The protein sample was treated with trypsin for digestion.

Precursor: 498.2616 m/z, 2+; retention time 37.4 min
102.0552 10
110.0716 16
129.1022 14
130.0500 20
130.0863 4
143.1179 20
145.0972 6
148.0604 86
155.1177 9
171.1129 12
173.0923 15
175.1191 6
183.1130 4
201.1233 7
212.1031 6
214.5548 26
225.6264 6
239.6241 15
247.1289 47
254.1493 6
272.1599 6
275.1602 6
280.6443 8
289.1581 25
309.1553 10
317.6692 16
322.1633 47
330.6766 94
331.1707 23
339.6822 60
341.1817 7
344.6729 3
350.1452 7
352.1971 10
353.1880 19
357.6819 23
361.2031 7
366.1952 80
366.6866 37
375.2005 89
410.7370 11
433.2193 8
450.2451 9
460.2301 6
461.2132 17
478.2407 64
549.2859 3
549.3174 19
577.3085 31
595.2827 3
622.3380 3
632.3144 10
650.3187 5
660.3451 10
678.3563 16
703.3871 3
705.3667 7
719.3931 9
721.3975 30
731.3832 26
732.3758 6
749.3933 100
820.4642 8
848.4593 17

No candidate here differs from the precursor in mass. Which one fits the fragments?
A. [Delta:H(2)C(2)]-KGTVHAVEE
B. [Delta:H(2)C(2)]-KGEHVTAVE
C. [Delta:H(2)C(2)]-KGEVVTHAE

Select B ([Delta:H(2)C(2)]-KGEHVTAVE).

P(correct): 0.85
Assignments:
| m/z | ion |
|---|---|
| 102.06 | immonium E |
| 110.07 | immonium H |
| 130.05 | y1-H2O |
| 143.12 | internal-AV-CO |
| 145.10 | internal-TA-CO |
| 148.06 | y1 |
| 155.12 | b1 |
| 171.11 | internal-AV |
| 173.09 | internal-TA |
| 183.11 | internal-VT-H2O |
| 201.12 | internal-VT |
| 239.62 | b4(2+) |
| 247.13 | y2 |
| 254.15 | internal-VTA-H2O |
| 272.16 | internal-VTA |
| 280.64 | b5-NH3(2+) |
| 289.16 | b5(2+) |
| 330.68 | b6-H2O(2+) |
| 331.17 | b6-NH3(2+) |
| 339.68 | b6(2+) |
| 341.18 | b3 |
| 366.20 | b7-H2O(2+) |
| 366.69 | b7-NH3(2+) |
| 375.20 | b7(2+) |
| 450.25 | a4 |
| 460.23 | b4-H2O |
| 461.21 | b4-NH3 |
| 478.24 | b4 |
| 549.32 | a5 |
| 577.31 | b5 |
| 660.35 | b6-H2O |
| 678.36 | b6 |
| 721.40 | a7 |
| 731.38 | b7-H2O |
| 749.39 | b7 |
| 820.46 | a8 |
| 848.46 | b8 |